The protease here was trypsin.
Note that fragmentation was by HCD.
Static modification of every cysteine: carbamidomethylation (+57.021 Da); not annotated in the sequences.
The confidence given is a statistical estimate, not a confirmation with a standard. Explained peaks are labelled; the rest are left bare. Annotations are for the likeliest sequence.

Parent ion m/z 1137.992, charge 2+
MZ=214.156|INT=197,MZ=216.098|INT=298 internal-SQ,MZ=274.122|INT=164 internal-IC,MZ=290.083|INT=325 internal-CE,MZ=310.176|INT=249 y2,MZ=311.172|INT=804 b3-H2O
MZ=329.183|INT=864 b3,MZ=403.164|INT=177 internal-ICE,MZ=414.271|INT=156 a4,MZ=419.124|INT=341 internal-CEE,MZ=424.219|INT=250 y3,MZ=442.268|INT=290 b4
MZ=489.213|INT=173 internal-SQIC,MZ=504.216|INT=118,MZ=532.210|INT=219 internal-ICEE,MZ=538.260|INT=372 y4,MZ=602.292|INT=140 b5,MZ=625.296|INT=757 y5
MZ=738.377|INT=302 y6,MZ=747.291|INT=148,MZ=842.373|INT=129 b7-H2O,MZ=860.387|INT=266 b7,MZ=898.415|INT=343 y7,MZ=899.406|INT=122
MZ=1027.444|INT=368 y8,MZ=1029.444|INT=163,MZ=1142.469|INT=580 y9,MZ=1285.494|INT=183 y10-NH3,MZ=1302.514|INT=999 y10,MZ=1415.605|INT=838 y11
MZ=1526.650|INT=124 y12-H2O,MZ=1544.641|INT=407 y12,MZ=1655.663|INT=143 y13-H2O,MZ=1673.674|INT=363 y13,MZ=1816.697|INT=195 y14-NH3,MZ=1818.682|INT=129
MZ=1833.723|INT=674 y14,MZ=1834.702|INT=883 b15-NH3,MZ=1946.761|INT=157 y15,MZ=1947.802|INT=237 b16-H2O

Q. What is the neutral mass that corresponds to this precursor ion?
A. Using (m/z − 1.00728) × 2, the mass is 2273.969 Da.

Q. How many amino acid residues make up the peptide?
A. It has 18 residues.

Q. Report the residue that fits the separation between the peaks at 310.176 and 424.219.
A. Gap 114.043: asparagine (N), residue mass 114.043.

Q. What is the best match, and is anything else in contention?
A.
1. LSQICEELCDECLSNNYK (0.99)

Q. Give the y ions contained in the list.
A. y2, y3, y4, y5, y6, y7, y8, y9, y10, y11, y12, y13, y14 and y15.

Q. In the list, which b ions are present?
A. b3, b4, b5 and b7.

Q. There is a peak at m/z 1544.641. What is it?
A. The peak at m/z 1544.641 comes from y12, that is, the last 12 residues (ELCDECLSNNYK), charge 1+.

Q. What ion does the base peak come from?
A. The annotation at m/z 1302.514 is y10, which stands for the last 10 residues (CDECLSNNYK), charge 1+.